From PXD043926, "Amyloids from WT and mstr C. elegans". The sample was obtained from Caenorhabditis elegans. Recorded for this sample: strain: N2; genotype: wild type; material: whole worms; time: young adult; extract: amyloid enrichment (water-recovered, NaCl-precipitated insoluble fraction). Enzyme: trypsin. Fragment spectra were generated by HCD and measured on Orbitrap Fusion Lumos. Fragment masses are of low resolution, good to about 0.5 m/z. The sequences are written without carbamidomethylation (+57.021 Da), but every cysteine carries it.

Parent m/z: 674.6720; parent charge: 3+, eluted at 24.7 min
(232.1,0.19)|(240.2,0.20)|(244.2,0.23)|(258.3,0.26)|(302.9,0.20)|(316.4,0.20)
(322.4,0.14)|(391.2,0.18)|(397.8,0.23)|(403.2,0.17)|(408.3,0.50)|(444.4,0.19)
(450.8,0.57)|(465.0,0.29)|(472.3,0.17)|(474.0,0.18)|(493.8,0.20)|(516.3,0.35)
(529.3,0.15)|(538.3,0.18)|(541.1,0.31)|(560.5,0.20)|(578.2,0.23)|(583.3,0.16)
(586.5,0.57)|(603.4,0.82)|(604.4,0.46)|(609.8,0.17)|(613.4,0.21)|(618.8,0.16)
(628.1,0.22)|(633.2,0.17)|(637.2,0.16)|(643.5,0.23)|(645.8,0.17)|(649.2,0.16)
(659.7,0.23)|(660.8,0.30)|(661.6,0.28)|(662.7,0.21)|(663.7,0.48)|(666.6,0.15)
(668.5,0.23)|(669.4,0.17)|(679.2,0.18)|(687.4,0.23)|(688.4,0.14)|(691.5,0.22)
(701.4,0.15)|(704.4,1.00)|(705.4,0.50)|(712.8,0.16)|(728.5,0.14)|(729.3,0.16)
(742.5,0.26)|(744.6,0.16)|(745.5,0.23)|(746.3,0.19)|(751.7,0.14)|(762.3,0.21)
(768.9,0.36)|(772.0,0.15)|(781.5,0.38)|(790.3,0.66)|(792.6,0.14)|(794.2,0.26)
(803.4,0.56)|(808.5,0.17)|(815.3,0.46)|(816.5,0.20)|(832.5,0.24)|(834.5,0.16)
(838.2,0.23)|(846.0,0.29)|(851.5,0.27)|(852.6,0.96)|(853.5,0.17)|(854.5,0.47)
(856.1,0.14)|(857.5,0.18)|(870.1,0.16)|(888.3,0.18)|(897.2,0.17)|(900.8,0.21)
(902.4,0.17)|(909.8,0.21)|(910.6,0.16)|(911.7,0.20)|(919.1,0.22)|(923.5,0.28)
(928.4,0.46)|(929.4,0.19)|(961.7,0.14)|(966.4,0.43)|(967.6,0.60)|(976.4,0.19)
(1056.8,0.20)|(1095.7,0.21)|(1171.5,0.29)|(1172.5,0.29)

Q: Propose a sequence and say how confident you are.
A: ADEQSRQLQDFTSLK[Carbamyl]GR
Reliability: 90%

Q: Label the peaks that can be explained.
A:
* 704.4 = y(6)
* 603.4 = y(5)
* 790.3 = y(13)++
* 586.5 = b(10)++
* 705.4 = y(6) M+1
* 408.3 = b(7)++
* 815.3 = b(7)
* 928.4 = b(8)
* 966.4 = y(8)
* 516.3 = y(4)
* 1171.5 = b(10)
* 851.5 = y(7)
* 668.5 = y(11)++
* 687.4 = y(6)-NH3 or b(6)
* 816.5 = b(7) M+1
* 929.4 = b(8) M+1
* 232.1 = y(2)
* 403.2 = y(3)

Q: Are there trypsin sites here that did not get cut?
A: No cut occurred after R6, so the count is 1.